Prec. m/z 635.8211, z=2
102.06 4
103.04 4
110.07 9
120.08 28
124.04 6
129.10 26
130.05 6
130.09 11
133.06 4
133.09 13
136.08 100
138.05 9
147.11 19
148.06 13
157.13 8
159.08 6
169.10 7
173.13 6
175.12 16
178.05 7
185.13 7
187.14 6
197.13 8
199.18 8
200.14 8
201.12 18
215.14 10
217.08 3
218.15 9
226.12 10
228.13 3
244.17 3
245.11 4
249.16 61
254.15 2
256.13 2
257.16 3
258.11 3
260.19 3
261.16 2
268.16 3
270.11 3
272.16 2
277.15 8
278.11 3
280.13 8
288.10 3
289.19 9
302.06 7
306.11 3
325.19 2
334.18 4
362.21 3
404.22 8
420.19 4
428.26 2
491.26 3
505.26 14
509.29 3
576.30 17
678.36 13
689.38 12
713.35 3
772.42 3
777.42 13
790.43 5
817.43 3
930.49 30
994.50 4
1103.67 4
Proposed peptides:
1. YLGM[Oxidation]TLATDAAK [0.99]
Theoretical neutral mass: 1269.6275 Da | Mass error: +0.1 ppm | Share of listed intensity explained: 60% | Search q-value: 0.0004 | From protein: Integrin alpha-L (Itgal, P24063) | Taxon: Mus musculus | Precursor neutral mass: 1269.628 Da
What each peak is:
- 129.10: y1-H2O
- 130.09: y1-NH3
- 136.08: immonium Y
- 147.11: y1
- 157.13: int. LA-CO
- 185.13: int. LA
- 187.14: int. TL-CO
- 197.13: int. TL-H2O
- 200.14: y2-H2O
- 201.12: y2-NH3
- 215.14: int. TL
- 217.08: int. TD
- 218.15: y2
- 249.16: a2
- 258.11: int. DAA
- 272.16: y3-NH3
- 277.15: b2
- 289.19: y3
- 306.11: int. GM[Oxidation]T
- 334.18: b3
- 505.26: y5
- 576.30: y6
- 689.38: y7
- 772.42: y8-H2O
- 790.43: y8
- 930.49: y10-CH4SO

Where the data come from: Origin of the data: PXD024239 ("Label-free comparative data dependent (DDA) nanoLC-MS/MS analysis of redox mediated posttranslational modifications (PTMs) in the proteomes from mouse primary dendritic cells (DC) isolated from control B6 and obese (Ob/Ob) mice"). Sample from Mus musculus. Digestion enzyme: trypsin. The mass spectrometer was Q Exactive HF.